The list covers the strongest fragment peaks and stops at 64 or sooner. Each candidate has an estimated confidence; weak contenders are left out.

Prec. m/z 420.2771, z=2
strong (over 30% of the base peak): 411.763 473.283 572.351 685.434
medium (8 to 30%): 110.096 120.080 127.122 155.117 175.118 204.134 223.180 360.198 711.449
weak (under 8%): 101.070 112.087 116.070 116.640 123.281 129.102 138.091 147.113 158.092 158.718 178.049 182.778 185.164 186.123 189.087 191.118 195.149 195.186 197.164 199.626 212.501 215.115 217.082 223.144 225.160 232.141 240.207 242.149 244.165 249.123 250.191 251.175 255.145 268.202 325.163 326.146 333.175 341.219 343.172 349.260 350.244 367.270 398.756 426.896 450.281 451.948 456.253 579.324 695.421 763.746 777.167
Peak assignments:
mz,ion
101.07,immonium Q
112.09,immonium R-NH3
127.12,a(1)
155.12,b(1)
158.09,y(1)-NH3
175.12,y(1)
215.12,y(2)-NH3
232.14,y(2)
240.21,a(2)
242.15,internal-IQ
250.19,b(2)-H2O
251.18,b(2)-NH3
268.20,b(2)
341.22,internal-VIQ
343.17,y(3)-NH3
349.26,b(3)-H2O
350.24,b(3)-NH3
360.20,y(3)
367.27,b(3)
411.76,precursor-NH3++
456.25,y(4)-NH3
473.28,y(4)
572.35,y(5)
685.43,y(6)
Hits:
1. [Delta:H(2)C(2)]-KLVIQGR (0.90)
Modifications: an acetaldehyde adduct on the N-terminus | Calculated mass: 838.5389 Da | Error: +0.9 ppm | Share of listed intensity explained: 67% | Bonds covered: 6 of 6 | Measured neutral mass: 838.540 Da | Residues the ladder does not order: none

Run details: organism=Flavobacterium johnsoniae UW101. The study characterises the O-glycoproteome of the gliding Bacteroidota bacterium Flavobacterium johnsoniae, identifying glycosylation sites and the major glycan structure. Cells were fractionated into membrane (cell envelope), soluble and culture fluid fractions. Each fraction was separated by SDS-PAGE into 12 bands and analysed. Sample conditions: strain: UW101; extract: SDS-PAGE gel bands, trypsin digest. Proteins were subjected to digestion with trypsin. Mass spectrometer used: Orbitrap Fusion Lumos.